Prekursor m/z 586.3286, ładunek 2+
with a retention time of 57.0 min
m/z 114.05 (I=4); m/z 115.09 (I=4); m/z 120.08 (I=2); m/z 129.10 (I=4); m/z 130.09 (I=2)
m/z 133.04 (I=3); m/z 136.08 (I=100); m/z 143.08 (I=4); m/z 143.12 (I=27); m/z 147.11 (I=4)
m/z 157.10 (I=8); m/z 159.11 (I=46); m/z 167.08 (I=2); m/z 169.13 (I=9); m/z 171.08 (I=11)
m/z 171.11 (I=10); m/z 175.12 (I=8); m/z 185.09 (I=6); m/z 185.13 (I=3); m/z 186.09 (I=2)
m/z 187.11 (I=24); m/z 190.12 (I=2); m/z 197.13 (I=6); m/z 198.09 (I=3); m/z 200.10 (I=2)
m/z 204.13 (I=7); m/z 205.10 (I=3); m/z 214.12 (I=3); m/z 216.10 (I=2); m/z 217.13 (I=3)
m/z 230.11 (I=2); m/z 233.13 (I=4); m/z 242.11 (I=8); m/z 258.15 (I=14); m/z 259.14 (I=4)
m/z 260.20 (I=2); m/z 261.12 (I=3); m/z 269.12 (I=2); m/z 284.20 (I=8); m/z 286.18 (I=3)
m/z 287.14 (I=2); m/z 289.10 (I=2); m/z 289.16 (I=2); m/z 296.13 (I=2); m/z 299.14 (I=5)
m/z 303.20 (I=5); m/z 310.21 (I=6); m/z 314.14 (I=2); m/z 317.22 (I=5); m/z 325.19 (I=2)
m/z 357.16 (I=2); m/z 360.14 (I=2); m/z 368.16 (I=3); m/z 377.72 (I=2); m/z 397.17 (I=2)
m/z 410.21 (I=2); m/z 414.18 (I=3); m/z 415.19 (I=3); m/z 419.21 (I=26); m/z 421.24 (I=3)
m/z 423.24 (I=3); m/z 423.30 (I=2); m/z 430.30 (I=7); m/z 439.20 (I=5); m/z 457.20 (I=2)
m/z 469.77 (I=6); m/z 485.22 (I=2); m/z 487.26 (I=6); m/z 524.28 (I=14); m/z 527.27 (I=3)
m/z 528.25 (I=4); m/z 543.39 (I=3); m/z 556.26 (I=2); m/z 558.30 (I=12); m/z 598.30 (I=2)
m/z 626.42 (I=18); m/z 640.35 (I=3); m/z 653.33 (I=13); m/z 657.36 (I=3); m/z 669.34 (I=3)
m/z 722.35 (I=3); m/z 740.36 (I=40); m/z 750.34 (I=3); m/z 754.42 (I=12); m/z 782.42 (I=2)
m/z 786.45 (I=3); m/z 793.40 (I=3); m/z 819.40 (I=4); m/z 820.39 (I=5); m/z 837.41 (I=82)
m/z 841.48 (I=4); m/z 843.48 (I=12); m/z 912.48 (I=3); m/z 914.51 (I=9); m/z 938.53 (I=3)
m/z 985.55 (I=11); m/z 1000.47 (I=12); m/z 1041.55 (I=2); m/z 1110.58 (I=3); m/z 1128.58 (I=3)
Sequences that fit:
1. SVAAGC(+57.02)PVLLGK (high, 99%)
Chemical formula: C51H90N14O15S
Share of listed intensity explained: 25%
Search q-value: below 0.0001
Organism: Homo sapiens
Order not shown by the fragments: S1-V2, G5-C6, P7-V8
Assignments: 147.11 = y1, 204.13 = y2, 317.22 = y3, 430.30 = y4, 626.42 = y6, 843.48 = y8, 914.51 = y9, 985.55 = y10, 187.11 = b2, 258.15 = b3, 129.10 = y1-H2O, 130.09 = y1-NH3, 159.11 = a2, 200.10 = internal AAG, 284.20 = internal LLG, 289.10 = internal AGC(+57.02), 310.21 = internal PVL, 357.16 = internal C(+57.02)PV, 360.14 = internal AAGC(+57.02), 414.18 = internal GC(+57.02)PV, 423.30 = internal PVLL, 133.04 = immonium C(cam)

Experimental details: The sample originates from Homo sapiens. Digest: trypsin. Spectra from Orbitrap Fusion Lumos, fragmentation method HCD.